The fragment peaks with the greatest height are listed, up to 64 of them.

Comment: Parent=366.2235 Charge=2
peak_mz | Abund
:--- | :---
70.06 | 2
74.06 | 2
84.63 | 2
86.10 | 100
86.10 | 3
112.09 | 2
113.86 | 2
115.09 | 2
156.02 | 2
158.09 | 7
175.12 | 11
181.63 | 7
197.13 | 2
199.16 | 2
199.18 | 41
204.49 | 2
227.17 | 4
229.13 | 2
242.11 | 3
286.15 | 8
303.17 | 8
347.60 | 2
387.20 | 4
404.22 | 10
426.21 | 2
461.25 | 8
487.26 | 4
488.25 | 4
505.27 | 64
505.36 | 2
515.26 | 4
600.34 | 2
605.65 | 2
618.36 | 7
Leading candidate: LLTTGAR 50% / LITTGAR 50%
The I/L forms fit the peaks equally well.
Annotated peaks for the leading candidate:
Imm-T: 74.06
Imm-L/I: 86.10
Imm-R-17: 112.09
y1-17: 158.09
y1: 175.12
a2: 199.18
b2: 227.17
y2-17: 229.13
y3-17: 286.15
y3: 303.17
y4-17: 387.20
y4: 404.22
y5-18: 487.26
y5-17: 488.25
y5: 505.27
y6-18: 600.34
y6: 618.36

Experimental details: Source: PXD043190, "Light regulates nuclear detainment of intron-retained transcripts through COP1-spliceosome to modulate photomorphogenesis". Sample species: Arabidopsis thaliana. Experimental condition: genotype: DCS2 overexpression (YFP tag); treatment: immunoprecipitation bait DCS2 (YFP tag). Protease: trypsin. Mass spectrometer: Orbitrap Fusion. Fragmentation method: HCD.